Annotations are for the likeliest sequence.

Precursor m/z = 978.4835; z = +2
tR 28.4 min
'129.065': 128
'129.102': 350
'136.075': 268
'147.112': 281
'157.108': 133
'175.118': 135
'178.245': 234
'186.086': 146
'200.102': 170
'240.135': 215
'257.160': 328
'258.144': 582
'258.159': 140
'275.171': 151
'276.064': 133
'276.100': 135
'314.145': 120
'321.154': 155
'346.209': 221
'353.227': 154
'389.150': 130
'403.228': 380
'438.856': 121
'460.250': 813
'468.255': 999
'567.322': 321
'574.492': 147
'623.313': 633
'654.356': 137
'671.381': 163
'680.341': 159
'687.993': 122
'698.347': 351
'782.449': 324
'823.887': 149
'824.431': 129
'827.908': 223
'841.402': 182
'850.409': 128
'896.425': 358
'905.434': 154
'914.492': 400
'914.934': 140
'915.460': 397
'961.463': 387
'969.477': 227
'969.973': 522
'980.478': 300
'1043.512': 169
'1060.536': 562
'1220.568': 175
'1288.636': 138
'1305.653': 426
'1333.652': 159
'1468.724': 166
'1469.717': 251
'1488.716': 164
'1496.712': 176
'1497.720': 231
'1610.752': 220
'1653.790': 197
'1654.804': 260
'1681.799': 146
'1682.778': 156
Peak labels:
ion	m/z
y1	147.112
y2	275.171
y3	346.209
y4	403.228
y5	460.250
y6	623.313
y8	896.425
y13	1488.716
b3	353.227
b4	468.255
b5	567.322
b6	654.356
b7	782.449
b9	1060.536
b10	1220.568
b11	1333.652
b12	1496.712
b14	1610.752
b15	1681.799
b15++	841.402
b16++	905.434
y1-H2O	129.102
y2-H2O	257.160
y2-NH3	258.144
b9-NH3	1043.512
a11	1305.653
a12	1468.724
a15	1653.790
p-H2O++	969.477
p-NH3++	969.973
internal-GA	129.065
internal-GGA	186.086
internal-AQ	200.102
internal-DC[+57.0215]	276.064
internal-GGAQ	314.145
internal-DC[+57.0215]I	389.150
immonium Y	136.075
a12 isotope	1469.717
b12 isotope	1497.720
a15 isotope	1654.804
Suggested sequence: RPVDVSKYDC[+57.0215]IYGGAQK
Probability correct: 99%
Not ruled out: none close
Molecular formula: C85H134N24O27S | Calculated monoisotopic mass: 1954.9571 Da | Precursor mass error: -2.4 ppm | Backbone bonds with an ion: 13 of 16 | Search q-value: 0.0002 | Source protein: Phosphoserine aminotransferase (serC, A0A2D3L5L3) | Species: Prevotella intermedia | Precursor neutral mass: 1954.952 Da | Peptide ends: one end was not made by the enzyme | Residues whose order the peaks leave open: R1-V3, Y8-D9

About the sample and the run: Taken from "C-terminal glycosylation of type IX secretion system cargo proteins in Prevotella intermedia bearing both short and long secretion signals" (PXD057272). The sample was obtained from Prevotella intermedia ATCC 25611 = DSM 20706. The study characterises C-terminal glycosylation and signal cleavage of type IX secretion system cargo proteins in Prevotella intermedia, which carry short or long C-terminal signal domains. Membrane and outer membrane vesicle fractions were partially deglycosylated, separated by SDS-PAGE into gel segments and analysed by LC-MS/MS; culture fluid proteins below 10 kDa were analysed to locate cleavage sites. Recorded for this sample: strain: ATCC 25611; medium: brain-heart infusion and tryptic soy broth with hemin, vitamin K and cysteine; time: 24 h growth. The proteins had been digested by trypsin. MS/MS acquired on Orbitrap Fusion Lumos.